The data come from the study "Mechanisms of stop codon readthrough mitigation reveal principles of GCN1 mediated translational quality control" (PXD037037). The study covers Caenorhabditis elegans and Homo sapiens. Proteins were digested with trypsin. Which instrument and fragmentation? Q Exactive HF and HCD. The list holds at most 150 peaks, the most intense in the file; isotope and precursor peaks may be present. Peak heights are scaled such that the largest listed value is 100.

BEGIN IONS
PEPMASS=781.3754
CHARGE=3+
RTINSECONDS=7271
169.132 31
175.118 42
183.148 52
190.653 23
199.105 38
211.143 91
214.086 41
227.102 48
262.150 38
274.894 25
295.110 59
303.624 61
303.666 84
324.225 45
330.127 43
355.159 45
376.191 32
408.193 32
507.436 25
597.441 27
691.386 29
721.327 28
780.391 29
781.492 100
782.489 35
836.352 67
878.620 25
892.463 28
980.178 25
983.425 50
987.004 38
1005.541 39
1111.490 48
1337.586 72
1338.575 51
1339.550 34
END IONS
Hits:
* FM(+15.99)LVLASNLPEQFDC(+57.02)AIN(+0.98)SR: 75%
Peak labels:
175.118	y1
262.150	y2
295.110	b2
355.159	internal-PEQ
408.193	b3
691.386	b6
721.327	y6
836.352	y7
892.463	b8
983.425	y8
1005.541	b9
1111.490	y9
1337.586	y11